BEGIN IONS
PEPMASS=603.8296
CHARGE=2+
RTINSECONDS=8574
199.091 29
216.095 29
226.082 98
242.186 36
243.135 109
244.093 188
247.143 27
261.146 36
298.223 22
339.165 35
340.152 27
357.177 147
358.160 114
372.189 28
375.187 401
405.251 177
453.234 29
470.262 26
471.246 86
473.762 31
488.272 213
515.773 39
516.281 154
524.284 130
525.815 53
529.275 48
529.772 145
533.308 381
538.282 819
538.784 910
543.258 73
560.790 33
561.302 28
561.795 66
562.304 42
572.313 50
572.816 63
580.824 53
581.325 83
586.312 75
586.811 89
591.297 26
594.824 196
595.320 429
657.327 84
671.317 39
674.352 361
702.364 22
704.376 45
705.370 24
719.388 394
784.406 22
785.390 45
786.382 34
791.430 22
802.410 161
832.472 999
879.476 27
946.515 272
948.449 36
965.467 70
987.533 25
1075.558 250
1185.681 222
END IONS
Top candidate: KIYQWINEL
P(correct): 0.99
Mods: none
Formula: C58H87N13O15
Backbone bonds with an ion: 7 of 8
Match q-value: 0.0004
Marked peaks:
226.082 → int. NE-H2O
242.186 → b(2)
243.135 → y(2)-H2O
244.093 → int. NE
261.146 → y(2)
357.177 → y(3)-H2O
358.160 → y(3)-NH3
375.187 → y(3)
405.251 → b(3)
470.262 → y(4)-H2O
471.246 → y(4)-NH3
473.762 → b(7)^2
488.272 → y(4)
516.281 → b(4)-NH3
529.275 → b(8)-H2O^2
529.772 → b(8)-NH3^2
533.308 → b(4)
538.282 → b(8)^2
538.784 → b(8)^2 M+1
543.258 → int. WINE
591.297 → int. IYQW
594.824 → p-H2O^2
595.320 → p-NH3^2
657.327 → y(5)-NH3
674.352 → y(5)
702.364 → b(5)-NH3
719.388 → b(5)
784.406 → y(6)-H2O
785.390 → y(6)-NH3
802.410 → y(6)
832.472 → b(6)
946.515 → b(7)
948.449 → y(7)-NH3
965.467 → y(7)
1075.558 → b(8)

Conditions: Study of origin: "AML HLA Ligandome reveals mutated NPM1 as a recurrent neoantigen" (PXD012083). Taxonomy: Homo sapiens. Conditions of this sample: material: peripheral blood mononuclear cells; clinical group: acute myeloid leukemia; extract: HLA-bound peptides (immunoprecipitation). Keep in mind that nobody digested this sample with a protease before measuring it. Spectra were acquired by CID fragmentation.